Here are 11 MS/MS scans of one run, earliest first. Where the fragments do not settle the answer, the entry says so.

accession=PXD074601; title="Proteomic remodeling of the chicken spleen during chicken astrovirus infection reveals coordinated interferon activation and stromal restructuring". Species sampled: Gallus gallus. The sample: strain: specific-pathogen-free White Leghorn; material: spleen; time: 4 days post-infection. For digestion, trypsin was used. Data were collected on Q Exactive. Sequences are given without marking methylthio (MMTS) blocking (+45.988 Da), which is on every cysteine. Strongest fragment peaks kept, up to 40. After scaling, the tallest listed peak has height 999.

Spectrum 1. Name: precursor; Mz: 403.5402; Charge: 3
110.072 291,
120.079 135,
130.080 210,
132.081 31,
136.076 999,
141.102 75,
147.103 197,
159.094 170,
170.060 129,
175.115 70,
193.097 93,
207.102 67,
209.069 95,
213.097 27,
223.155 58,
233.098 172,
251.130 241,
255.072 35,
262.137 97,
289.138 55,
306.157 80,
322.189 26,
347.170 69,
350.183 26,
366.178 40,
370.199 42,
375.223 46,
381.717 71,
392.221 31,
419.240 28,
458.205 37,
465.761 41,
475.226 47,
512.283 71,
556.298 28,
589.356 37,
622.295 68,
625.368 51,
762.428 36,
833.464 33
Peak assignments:
imm. H 110.07
imm. Y 136.08
y2 262.14
int. PAH 306.16
int. AHL 322.19
int. HLD 366.18
y3 375.22
y6^2+ 381.72
int. PAHL 419.24
y8^2+ 465.76
y4 512.28
int. PAHLH 556.30
y5 625.37
y6 762.43
y7 833.46
Candidate peptides: {"YDPAHLHLDK": "near certain"}

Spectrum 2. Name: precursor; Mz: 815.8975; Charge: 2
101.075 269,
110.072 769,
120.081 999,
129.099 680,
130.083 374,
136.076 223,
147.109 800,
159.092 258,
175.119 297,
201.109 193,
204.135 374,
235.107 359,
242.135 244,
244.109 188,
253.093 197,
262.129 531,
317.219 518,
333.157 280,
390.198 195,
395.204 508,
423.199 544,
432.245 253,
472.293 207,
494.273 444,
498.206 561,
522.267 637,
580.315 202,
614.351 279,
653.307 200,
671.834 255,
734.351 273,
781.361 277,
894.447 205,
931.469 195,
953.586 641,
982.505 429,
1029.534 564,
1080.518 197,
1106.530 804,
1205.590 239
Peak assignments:
imm. H 110.07
y3 390.20
a4 395.20
b4 423.20
a5 494.27
b5 522.27
b6 653.31
y11^2+ 671.83
y6 734.35
b7 781.36
b8 894.45
y9 1106.53
y10 1205.59
Candidate peptides: {"GLDHVMQLNVMQDK picked at isotope +3": "very likely"}

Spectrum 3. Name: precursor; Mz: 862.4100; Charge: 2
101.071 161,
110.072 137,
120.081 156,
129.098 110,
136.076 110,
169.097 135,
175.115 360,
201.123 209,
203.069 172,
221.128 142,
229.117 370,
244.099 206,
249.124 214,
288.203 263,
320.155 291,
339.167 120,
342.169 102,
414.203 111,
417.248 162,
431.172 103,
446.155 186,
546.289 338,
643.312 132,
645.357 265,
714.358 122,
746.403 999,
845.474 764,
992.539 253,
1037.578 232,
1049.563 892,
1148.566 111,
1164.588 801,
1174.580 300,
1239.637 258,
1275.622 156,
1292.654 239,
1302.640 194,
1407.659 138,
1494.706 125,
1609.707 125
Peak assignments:
imm. Q 101.07
imm. F 120.08
a2 201.12
b2 229.12
y2 288.20
y3 417.25
b4 431.17
int. DSDQ 446.16
y4 546.29
y5 645.36
y6 746.40
y7 845.47
y8 992.54
y9 1049.56
y10 1164.59
y11-17 1275.62
y11 1292.65
y12 1407.66
y13 1494.71
Candidate peptides: {"IDSDQDGFVTVEELR picked at isotope +1": "near certain"}

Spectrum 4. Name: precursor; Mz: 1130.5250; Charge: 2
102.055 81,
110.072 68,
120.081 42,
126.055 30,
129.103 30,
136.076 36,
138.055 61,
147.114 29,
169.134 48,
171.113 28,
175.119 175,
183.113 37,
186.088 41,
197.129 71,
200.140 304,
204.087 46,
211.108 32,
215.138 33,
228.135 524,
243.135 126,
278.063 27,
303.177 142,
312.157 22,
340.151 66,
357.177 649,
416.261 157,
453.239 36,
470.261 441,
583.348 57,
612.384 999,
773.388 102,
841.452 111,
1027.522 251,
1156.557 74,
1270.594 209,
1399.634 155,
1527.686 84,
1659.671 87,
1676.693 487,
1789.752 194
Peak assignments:
imm. E 102.06
int. PV-28 169.13
y1 175.12
int. PV 197.13
a2 200.14
b2-17 211.11
int. IE-28 215.14
b2 228.14
int. IE 243.14
int. CQ 278.06
y2 303.18
int. DPV 312.16
b3-17 340.15
b3 357.18
y3 416.26
b4-17 453.24
b4 470.26
b5 583.35
y5 612.38
y7 841.45
y9 1027.52
y10 1156.56
y11 1270.59
y12 1399.63
y13 1527.69
y14-17 1659.67
y14 1676.69
Candidate peptides: {"NIELICQENEGENDPVLQR picked at isotope +1": "near certain"}

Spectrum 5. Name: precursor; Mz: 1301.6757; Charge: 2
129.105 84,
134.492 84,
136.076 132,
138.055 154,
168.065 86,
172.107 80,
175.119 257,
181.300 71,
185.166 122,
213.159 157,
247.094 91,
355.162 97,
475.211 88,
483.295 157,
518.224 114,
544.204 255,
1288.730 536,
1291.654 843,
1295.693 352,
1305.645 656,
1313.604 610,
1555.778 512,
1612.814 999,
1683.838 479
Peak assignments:
y1 175.12
a2 185.17
b2 213.16
precursor-18^2+ 1291.65
b12 1295.69
y11 1305.65
y13 1555.78
y14 1683.84
Candidate peptides: {"VISTTTNSIQHIVETEESLETLR picked at isotope +2": "toss-up"}

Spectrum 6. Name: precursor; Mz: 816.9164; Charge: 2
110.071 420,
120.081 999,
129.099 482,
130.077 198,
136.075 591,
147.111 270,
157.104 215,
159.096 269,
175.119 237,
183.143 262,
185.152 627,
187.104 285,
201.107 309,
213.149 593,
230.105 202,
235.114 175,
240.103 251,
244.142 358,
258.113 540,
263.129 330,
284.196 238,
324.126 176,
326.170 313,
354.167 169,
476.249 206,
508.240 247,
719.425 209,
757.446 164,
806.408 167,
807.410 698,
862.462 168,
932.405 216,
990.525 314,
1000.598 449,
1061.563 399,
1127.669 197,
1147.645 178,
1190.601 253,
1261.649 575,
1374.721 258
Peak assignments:
y1 175.12
b2 258.11
b3-17 354.17
y4 508.24
precursor-18^2+ 807.41
y7 862.46
y8 990.53
y9 1061.56
y10 1190.60
y11 1261.65
y12 1374.72
Candidate peptides: {"QEIAEAQQLIAICR picked at isotope +1": "near certain"}

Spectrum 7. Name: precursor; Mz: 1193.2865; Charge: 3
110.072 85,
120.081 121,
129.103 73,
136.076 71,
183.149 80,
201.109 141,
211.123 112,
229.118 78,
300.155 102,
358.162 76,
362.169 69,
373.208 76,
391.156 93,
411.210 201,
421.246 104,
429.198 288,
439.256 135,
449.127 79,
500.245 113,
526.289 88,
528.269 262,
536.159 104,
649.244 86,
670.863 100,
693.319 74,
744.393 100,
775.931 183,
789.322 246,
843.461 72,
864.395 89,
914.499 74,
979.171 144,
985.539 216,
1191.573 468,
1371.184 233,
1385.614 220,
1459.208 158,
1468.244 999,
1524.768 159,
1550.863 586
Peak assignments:
imm. H 110.07
imm. F 120.08
y1-18 129.10
b2 229.12
int. VEA 300.16
b3 358.16
y3 373.21
b4 429.20
b5 528.27
y12^2+ 670.86
y6 744.39
y14^2+ 775.93
y7 843.46
y8 914.50
y9 985.54
y25^2+ 1371.18
y27^2+ 1468.24
y28^2+ 1524.77
y14 1550.86
Candidate peptides: {"EVEAVIPPHCIFASNTSALPINQIAAVSQRPEK picked at isotope +2": "very likely"}

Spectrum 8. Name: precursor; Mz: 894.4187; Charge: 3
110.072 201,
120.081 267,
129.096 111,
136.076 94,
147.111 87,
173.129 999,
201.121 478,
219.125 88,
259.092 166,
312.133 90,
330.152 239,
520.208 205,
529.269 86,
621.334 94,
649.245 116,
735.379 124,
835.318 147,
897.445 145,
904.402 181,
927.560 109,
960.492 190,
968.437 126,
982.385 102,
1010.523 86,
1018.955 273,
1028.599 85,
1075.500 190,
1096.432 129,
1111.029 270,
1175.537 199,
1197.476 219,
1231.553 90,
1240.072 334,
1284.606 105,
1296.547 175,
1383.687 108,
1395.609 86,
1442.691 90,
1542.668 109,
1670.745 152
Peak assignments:
imm. H 110.07
imm. F 120.08
y1 147.11
a2 173.13
b2 201.12
int. EE 259.09
y4 520.21
y5 649.25
y6 835.32
y15^2+ 904.40
y17^2+ 968.44
y7 982.39
y18^2+ 1018.96
y19^2+ 1075.50
y8 1096.43
y20^2+ 1111.03
y21^2+ 1175.54
y9 1197.48
y22-17^2+ 1231.55
y22^2+ 1240.07
b13 1284.61
y10 1296.55
b14 1383.69
y11 1395.61
y12 1542.67
y14 1670.75
Candidate peptides: {"SLEEALTGAHGAFVVTNFWEHCSK picked at isotope +2": "near certain"}

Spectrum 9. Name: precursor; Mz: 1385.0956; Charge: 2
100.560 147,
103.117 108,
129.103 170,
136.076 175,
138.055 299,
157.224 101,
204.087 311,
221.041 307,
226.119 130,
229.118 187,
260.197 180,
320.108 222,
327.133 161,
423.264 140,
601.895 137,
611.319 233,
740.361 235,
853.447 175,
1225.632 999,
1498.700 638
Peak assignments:
y1-18 129.10
imm. Y 136.08
b2 221.04
int. PQ 226.12
int. VE 229.12
y2 260.20
b3 320.11
y3 423.26
y5 611.32
y6 740.36
y7 853.45
y10 1225.63
y13 1498.70
Candidate peptides: {"ACVEN[Deamidated]GASCIDISGEPQFLEGMYLK picked at isotope +2": "very likely"}

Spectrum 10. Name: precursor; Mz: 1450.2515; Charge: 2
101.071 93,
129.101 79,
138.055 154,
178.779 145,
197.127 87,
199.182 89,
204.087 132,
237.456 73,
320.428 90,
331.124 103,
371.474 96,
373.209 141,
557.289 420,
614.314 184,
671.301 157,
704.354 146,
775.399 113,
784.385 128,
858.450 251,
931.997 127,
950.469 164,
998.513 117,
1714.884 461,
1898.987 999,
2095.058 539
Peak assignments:
imm. Q 101.07
y1-18 129.10
int. PV 197.13
a2 199.18
int. SQD 331.12
y3 373.21
y5 557.29
b6 614.31
y6 704.35
y7 775.40
b8-18 784.39
b10 998.51
y16 1714.88
y18 1898.99
Candidate peptides: {"IIGSQDSTPVPSPPVDVATFLAFPSPEK picked at isotope +3": "very likely"}

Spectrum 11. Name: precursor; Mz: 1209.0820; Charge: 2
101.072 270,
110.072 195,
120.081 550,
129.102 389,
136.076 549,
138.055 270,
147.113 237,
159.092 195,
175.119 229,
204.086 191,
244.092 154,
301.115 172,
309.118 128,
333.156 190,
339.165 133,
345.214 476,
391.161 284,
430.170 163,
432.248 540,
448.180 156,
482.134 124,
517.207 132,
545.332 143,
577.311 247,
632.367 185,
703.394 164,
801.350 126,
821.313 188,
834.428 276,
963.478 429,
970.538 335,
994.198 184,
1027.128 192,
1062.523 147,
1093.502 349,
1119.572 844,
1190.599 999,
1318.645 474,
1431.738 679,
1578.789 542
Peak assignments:
imm. Q 101.07
imm. F 120.08
y1-18 129.10
y1 147.11
int. QD 244.09
int. GQD 301.12
b3 333.16
y3 345.21
int. QDF 391.16
b4-18 430.17
y4 432.25
b4 448.18
y5 545.33
y6 632.37
y7 703.39
b7-17 821.31
y8 834.43
y9 963.48
y11 1119.57
y12 1190.60
y13 1318.65
y14 1431.74
y15 1578.79
Candidate peptides: {"FGQDFNEFLQAGVEMASLSPTK picked at isotope +1": "near certain"}